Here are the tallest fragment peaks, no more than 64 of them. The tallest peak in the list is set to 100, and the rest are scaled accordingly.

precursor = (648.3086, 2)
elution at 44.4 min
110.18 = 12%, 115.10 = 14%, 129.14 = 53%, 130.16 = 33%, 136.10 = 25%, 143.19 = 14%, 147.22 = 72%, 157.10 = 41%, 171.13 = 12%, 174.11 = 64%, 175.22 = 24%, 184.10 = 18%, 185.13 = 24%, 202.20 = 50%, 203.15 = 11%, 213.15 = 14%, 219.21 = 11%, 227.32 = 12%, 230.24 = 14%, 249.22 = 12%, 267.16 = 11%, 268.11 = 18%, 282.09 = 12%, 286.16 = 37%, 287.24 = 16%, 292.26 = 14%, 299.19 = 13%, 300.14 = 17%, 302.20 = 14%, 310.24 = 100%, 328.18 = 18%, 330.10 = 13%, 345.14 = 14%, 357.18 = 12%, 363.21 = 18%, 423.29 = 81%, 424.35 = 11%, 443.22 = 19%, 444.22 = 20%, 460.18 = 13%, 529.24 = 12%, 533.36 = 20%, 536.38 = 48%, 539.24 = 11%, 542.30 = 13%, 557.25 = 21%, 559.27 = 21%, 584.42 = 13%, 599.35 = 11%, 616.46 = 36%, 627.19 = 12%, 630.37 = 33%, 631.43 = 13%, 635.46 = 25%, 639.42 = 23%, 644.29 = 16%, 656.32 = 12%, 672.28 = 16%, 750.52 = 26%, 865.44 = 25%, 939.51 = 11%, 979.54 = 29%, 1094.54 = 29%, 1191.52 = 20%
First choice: NSDNDDVILYK
How sure: 99%
Formula: C55H86N14O22
Calculated mass: 1294.6041 Da
Share of listed intensity explained: 52%
Cleavages seen: 9 of 10
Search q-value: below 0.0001
Marked peaks:
ion	m/z
y1-H2O	129.14
immonium Y	136.10
y1	147.22
a2	174.11
b2-H2O	184.10
b2-NH3	185.13
b2	202.20
y2-H2O	292.26
b3-H2O	299.19
b3-NH3	300.14
y2	310.24
y3	423.29
y3 M+1	424.35
b5-NH3	529.24
y4	536.38
y5	635.46
prec-H2O++	639.42
b6-NH3	644.29
y6	750.52
y7	865.44
y8	979.54
y9	1094.54

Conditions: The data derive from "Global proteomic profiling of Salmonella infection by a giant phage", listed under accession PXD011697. Sample conditions: organism: Salmonella enterica serovar Typhimurium; material: cells; medium: M9CA medium with glucose. Proteins were cut into peptides with trypsin. Instrument for these spectra: Orbitrap Fusion Lumos. Fragment masses are of low resolution, good to about 0.5 m/z.